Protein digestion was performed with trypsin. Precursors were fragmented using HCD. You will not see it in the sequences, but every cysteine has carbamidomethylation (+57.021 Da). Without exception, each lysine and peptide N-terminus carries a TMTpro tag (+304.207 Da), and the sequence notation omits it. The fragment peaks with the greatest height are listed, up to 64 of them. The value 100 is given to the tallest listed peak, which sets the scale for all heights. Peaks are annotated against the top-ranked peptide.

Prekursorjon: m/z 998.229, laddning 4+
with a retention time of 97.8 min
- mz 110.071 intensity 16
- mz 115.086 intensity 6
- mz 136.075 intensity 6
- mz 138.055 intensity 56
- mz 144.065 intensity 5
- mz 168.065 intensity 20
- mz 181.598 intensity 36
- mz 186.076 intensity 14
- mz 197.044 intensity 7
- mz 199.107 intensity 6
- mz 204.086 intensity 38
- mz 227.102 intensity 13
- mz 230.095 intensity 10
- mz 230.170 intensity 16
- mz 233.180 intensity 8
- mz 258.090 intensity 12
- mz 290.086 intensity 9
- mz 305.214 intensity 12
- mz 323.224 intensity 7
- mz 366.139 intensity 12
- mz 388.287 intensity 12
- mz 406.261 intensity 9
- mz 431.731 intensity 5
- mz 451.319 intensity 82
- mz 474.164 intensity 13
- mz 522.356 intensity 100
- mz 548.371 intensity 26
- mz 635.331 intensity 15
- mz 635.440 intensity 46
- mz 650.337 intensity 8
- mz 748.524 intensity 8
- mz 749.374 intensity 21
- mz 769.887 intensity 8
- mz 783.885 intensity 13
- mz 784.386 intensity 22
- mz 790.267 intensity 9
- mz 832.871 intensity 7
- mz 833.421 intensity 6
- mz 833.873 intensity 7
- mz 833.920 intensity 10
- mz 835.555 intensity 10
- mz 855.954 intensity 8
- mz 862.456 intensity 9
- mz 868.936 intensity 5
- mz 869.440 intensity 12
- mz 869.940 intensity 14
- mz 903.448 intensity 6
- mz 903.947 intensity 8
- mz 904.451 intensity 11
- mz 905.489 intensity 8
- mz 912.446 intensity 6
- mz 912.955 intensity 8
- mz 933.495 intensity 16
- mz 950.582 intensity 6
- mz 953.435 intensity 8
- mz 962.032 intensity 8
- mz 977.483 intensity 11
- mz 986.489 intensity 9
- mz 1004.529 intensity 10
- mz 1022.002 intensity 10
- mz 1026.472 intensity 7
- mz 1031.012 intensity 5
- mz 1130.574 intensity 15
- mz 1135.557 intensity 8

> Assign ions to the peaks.
451.319: y1; 522.356: y2; 635.440: y3; 748.524: y4; 835.555: y5; 950.582: y6; 406.261: b1; 635.331: b3; 749.374: b5; 862.456: b6; 933.495: b7; 1004.529: b8; 832.871: b14^2+; 1130.574: b10-H3PO4; 783.885: b14-H3PO4^2+; 833.421: b15-H3PO4^2+; 868.936: b16-H3PO4^2+; 912.446: b17-H3PO4^2+; 1026.472: b18-NH3^2+; 199.107: internal PE-CO; 227.102: internal PE; 230.095: internal PC-CO; 258.090: internal PC; 474.164: internal PCTD; 110.071: imm H; 305.214: cleaved tag; 784.386: b14-H3PO4^2+ isotope; 833.920: b15-H3PO4^2+ isotope; 912.955: b17-H3PO4^2+ isotope

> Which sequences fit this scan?
TNDGGLAAGS[Phospho]PAMHVASFAPEPCTDNSDSLIAK - 99%